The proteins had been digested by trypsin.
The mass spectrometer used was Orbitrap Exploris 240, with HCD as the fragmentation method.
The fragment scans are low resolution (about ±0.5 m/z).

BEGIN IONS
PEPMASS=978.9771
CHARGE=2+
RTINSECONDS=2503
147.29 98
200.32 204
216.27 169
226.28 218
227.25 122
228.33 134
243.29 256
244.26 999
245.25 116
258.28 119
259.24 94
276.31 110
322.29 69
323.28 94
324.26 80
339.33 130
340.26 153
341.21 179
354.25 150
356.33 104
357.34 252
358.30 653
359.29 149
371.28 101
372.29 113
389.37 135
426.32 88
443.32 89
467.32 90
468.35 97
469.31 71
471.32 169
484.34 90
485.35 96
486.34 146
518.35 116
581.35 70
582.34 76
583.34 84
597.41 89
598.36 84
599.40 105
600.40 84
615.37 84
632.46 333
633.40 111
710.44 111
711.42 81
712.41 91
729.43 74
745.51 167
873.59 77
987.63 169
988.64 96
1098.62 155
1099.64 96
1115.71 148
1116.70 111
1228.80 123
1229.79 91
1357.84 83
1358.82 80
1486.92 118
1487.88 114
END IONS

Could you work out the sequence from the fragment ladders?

With m/z 978.9771 and charge 2+, the precursor has a neutral mass of 1955.940 Da.

y-ion ladder, read starting at the C-terminus, from H2O plus a proton (19.018):
y1 147.29: +128.27 = K/Q
y2 276.31: +129.02 = E
y3 389.37: +113.06 = L/I
y4 518.35: +128.98 = E
y5 632.46: +114.11 = N
y6 745.51: +113.05 = L/I
y7 873.59: +128.08 = K/Q
y8 987.63: +114.04 = N
y9 1115.71: +128.08 = K/Q
y10 1228.80: +113.09 = L/I
y11 1357.84: +129.04 = E
y12 1486.92: +129.08 = E
Last y ion to whole peptide (MH+): 470.03 = an unread stretch

b series, N-terminal residue first, counted from a proton (1.007):
b2 244.26: +243.25 = a gap that may be D + K/Q, or E + N, or G + W, or R + S (this step gives no order)
b3 358.30: +114.04 = N
b4 471.32: +113.02 = L/I
b5 600.40: +129.08 = E
b6 729.43: +129.03 = E

Reading, N- to C-terminus: [gap 243.25]NLEEL(K/Q)N(K/Q)LNELE(K/Q) (unresolved stretches are given as masses). Leu and Ile weigh the same, so both are written L.

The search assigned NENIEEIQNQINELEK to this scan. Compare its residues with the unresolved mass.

243.25: NE, 243.086 by calculation
Peptide mass: 1955.944 Da (calculated).

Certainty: very high, 99%
Assignments:
b(2) 244.26
b(3) 358.30
y(5) 632.46
b(2)-H2O 226.28
b(3)-NH3 341.21
b(4) 471.32
y(8) 987.63
a(2) 216.27
y(6) 745.51
y(9)-NH3 1098.62
b(3)-H2O 340.26
b(3)+i 359.29
y(9) 1115.71
y(3) 389.37
y(10) 1228.80
y(2)-H2O 258.28
y(12) 1486.92
y(4) 518.35
y(12)+i 1487.88
y(3)-NH3 372.29
y(5)+i 633.40
y(9)+i 1116.70
y(2) 276.31
y(1) 147.29
y(9)-NH3+i 1099.64
y(8)+i 988.64
y(10)+i 1229.79
b(6)-NH3 712.41
a(4) 443.32
b(5) 600.40
b(5)-NH3 583.34
y(11) 1357.84
y(11)+i 1358.82
y(7) 873.59
b(5)-H2O 582.34
b(6) 729.43